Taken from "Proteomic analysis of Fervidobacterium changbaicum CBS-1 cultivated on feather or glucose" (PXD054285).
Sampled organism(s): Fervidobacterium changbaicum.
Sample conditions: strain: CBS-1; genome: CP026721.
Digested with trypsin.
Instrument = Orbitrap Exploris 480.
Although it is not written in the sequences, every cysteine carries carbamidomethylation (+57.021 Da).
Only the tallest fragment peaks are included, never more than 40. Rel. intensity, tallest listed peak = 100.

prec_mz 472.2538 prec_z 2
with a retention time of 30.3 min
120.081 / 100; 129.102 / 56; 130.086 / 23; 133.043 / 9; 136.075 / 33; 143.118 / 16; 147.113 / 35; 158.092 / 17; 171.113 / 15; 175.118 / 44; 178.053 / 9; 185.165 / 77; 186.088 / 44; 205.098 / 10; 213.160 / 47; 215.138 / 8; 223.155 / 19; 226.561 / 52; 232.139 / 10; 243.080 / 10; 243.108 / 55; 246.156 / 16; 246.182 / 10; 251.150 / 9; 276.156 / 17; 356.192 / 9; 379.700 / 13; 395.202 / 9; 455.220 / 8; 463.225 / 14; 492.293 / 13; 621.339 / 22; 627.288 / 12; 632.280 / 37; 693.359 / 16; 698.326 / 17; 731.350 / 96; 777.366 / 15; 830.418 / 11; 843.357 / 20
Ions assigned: 147.11 y(1); 246.18 y(2); 693.36 y(6); 251.15 b(2); 627.29 b(5); 698.33 b(6); 129.10 y(1)-H2O; 130.09 y(1)-NH3; 223.16 a(2); 120.08 imm. F
Putative peptide: HIDFNAVK
Posterior probability: 95%
Mods: none; Molecular formula: C43H66N12O12; Backbone bonds with an ion: 4 of 7; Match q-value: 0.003; Species: Fervidobacterium changbaicum